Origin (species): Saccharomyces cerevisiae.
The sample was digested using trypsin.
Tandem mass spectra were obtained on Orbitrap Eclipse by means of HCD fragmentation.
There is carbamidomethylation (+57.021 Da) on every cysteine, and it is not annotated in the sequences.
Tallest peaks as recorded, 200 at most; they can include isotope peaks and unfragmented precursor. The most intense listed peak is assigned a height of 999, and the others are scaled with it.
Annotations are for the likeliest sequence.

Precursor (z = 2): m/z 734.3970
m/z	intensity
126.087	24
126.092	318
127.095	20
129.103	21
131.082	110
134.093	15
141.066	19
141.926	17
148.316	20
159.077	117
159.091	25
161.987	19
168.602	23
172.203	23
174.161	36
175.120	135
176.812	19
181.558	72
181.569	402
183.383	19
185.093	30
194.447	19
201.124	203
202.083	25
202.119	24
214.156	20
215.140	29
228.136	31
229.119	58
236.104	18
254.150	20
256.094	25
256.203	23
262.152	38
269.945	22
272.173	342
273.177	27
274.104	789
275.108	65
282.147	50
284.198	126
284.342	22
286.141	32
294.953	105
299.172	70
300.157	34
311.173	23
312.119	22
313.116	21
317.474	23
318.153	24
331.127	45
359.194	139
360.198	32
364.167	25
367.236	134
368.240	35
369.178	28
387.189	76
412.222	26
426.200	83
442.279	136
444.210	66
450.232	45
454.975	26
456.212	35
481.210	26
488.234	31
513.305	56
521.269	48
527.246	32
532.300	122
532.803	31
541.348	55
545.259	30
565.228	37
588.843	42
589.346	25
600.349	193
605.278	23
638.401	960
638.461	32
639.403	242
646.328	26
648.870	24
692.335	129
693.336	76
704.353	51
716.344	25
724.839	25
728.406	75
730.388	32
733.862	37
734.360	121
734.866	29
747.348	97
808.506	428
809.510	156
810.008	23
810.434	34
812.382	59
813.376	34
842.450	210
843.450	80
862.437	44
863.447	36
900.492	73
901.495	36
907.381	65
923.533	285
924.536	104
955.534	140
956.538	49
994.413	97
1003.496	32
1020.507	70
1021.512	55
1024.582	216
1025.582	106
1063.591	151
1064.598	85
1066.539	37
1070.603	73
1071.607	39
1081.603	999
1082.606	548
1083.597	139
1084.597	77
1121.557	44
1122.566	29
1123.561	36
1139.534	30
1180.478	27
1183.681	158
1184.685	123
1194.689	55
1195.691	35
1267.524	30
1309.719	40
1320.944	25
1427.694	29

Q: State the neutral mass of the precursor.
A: 1466.779 Da, calculated as (m/z − 1.00728) × 2.

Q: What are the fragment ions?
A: 126.092 = immonium K(ac)-NH3 | 127.095 = immonium K(ac)-NH3 13C | 131.082 = a2 | 141.066 = b2-H2O | 159.077 = b2 | 175.120 = y1 | 201.124 = internal DI-CO | 229.119 = internal DI | 256.094 = b3-H2O | 272.173 = y2 | 273.177 = y2 13C | 274.104 = b3 | 275.108 = b3 13C | 286.141 = internal DK(ac) | 300.157 = internal ADI | 359.194 = a4 | 360.198 = a4 13C | 367.236 = internal K(ac)PV | 368.240 = internal K(ac)PV 13C | 369.178 = b4-H2O | 387.189 = b4 | 426.200 = b5-H2O | 442.279 = y3 | 444.210 = b5 | 527.246 = b6-H2O | 532.300 = y9-H2O^2 | 532.803 = y9-H2O^2 13C | 541.348 = y4 | 545.259 = b6 | 588.843 = y10-H2O^2 | 589.346 = y10-H2O^2 13C | 638.401 = y5 | 639.403 = y5 13C | 808.506 = y6 | 809.510 = y6 13C | 812.382 = b8-H2O | 923.533 = y7 | 924.536 = y7 13C | 1024.582 = y8 | 1025.582 = y8 13C | 1063.591 = y9-H2O | 1064.598 = y9-H2O 13C | 1081.603 = y9 | 1082.606 = y9 13C | 1194.689 = y10 | 1195.691 = y10 13C | 1309.719 = y11

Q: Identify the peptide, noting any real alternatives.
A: SADIGTDK(ac)PVK(ac)PR
Conf.: very likely, 90%
Next best: none